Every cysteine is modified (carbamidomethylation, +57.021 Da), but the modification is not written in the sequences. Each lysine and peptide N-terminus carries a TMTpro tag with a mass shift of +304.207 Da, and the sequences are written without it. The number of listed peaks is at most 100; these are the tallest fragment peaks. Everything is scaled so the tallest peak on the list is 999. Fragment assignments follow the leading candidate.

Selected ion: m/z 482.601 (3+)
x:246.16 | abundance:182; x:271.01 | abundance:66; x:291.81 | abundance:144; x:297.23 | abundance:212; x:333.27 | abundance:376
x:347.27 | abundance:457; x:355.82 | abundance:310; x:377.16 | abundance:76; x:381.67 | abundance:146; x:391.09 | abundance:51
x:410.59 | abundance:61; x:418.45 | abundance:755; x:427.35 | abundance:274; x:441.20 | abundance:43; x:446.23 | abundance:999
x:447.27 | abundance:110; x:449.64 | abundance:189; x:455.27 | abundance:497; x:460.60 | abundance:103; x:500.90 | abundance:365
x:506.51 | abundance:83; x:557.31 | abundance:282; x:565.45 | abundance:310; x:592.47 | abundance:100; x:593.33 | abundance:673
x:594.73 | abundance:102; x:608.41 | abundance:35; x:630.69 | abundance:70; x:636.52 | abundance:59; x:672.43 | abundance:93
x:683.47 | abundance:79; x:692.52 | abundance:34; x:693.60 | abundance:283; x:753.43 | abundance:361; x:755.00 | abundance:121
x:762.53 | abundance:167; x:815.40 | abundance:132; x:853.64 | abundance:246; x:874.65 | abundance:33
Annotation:
y2: 246.16
y3: 333.27
y4: 446.23
y5: 593.33
y5^2: 297.23
y6: 753.43
y6^2: 377.16
y7^2: 441.20
b1: 418.45
b2: 565.45
b3: 693.60
b4: 853.64
b4^2: 427.35
b5^2: 500.90
b6^2: 557.31
b8^2: 636.52
y4 M+1: 447.27
Candidate sequences:
1. IFQCFLSAR - confident
Modifications: only the fixed ones
Calculated monoisotopic mass: 1444.7821 Da
Explained intensity: 65%
From protein: Probable E3 ubiquitin-protein ligase HERC1 (HERC1, Q15751)
Observed mass: 1444.781 Da
Order not shown by the fragments: none

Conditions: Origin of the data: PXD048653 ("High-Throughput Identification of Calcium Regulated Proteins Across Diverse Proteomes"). Species of origin: Homo sapiens. Sample details: strain: HEK293T; material: cell lysate, soluble fraction after heating; treatment: thermal gradient 42-62 °C (PISA). The protein sample was treated with trypsin for digestion. Acquired on Orbitrap Eclipse with CID. MS2 resolution: low (0.5 m/z tolerance).